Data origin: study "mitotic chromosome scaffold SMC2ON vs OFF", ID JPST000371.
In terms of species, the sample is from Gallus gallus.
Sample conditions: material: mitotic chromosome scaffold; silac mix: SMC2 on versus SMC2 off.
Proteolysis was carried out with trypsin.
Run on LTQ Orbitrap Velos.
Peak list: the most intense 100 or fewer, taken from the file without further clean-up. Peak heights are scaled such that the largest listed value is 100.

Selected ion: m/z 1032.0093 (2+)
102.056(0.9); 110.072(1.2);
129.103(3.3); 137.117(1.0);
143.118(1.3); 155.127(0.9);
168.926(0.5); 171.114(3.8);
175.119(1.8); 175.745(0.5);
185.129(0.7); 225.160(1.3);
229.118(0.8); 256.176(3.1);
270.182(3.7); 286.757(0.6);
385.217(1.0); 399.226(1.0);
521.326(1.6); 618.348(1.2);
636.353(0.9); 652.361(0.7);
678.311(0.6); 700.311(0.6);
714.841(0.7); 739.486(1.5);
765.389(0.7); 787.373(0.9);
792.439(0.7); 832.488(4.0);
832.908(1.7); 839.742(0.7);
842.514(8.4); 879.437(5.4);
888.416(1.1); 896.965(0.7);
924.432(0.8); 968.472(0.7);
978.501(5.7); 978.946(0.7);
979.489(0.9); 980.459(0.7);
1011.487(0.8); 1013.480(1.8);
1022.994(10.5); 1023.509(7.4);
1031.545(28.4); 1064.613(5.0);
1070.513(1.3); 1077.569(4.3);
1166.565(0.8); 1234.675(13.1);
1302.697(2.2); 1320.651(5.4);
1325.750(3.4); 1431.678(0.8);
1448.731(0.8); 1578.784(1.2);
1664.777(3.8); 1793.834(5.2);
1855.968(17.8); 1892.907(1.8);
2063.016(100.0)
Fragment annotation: y1 +K(+8) = 155.127, y2 +T = 256.176, y3 +E = 385.217, y4 +K(+8) = 521.326, y5 +D = 636.353, y6 +E = 765.389, y7 +N = 879.437, y8 +V = 978.501, y9 +V = 1077.569, y11 +NE = 1320.651, y12 +Q = 1448.731, y14 +SE = 1664.777, y14^2+ = 832.908, y15 +E = 1793.834, y16 +V = 1892.907, b2 +GL = 171.114, b3 +V = 270.182, b4 +E = 399.226, y1-H2O = 137.117, y5-H2O = 618.348, y12-NH3 = 1431.678, y15-H2O^2+ = 888.416, b11-H2O = 1166.565, a2 = 143.118, precursor-H2O^2+ = 1022.994, precursor-NH3^2+ = 1023.509, precursor = 2063.016, E immonium = 102.056
Peptide candidates:
1. GLVESEQNEVVNEDK(+8)ETK(+8), probability 0.99
Molecular formula: C72[13C]12H139N19[15N]4O36 | Calculated monoisotopic mass: 2062.0037 Da | Bonds covered: 14 of 17 | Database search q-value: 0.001 | Source protein: BMS1, ribosome biosis factor (BMS1, A0A8V0YGR9) | Protein's organism: Gallus gallus | Observed mass: 2062.004 Da